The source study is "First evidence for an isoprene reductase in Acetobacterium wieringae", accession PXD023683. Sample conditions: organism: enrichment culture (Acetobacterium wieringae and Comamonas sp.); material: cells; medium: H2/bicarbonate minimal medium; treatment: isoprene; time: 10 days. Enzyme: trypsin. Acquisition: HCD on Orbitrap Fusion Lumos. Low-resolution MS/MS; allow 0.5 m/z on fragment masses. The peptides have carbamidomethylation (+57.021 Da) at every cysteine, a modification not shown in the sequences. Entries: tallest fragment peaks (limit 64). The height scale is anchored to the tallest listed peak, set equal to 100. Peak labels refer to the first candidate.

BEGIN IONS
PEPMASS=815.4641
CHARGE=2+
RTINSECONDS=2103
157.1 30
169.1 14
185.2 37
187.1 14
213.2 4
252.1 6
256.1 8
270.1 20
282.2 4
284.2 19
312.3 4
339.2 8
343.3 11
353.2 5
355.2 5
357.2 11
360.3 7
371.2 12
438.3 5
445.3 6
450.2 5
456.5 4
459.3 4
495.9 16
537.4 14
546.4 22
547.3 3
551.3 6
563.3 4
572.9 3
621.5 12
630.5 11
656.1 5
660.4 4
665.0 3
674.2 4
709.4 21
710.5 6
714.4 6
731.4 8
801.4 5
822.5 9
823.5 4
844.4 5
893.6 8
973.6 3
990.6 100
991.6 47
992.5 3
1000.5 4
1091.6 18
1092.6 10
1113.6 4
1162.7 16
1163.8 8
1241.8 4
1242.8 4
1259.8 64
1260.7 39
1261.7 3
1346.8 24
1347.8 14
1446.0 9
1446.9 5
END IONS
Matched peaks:
- 459.3: y4+
- 546.4: y5+ +S
- 709.4: y6+ +Y
- 822.5: y7+ +I
- 893.6: y8+ +A
- 990.6: y9+ +P
- 495.9: y9++
- 1091.6: y10+ +T
- 1162.7: y11+ +A
- 1259.8: y12+ +P
- 630.5: y12++
- 1346.8: y13+ +S
- 1446.0: y14+ +V
- 185.2: b2+ +AI
- 284.2: b3+ +V
- 371.2: b4+ +S
- 438.3: y8-H2O++
- 973.6: y9-NH3+
- 537.4: y10-H2O++
- 572.9: y11-H2O++
- 1241.8: y12-H2O+
- 621.5: y12-H2O++
- 665.0: y13-H2O++
- 353.2: b4-H2O+
- 450.2: b5-H2O+
- 157.1: a2+
- 256.1: a3+
- 343.3: a4+
- 547.3: y5+ 13C
- 710.5: y6+ 13C
- 823.5: y7+ 13C
- 991.6: y9+ 13C
- 1092.6: y10+ 13C
- 1163.8: y11+ 13C
- 1260.7: y12+ 13C
- 1347.8: y13+ 13C
- 1446.9: y14+ 13C
Suggested sequence: AIVSPATPAIYSQALK, probability 99%
Elemental formula: C75H124N18O22
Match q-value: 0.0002
Precursor neutral mass: 1628.914 Da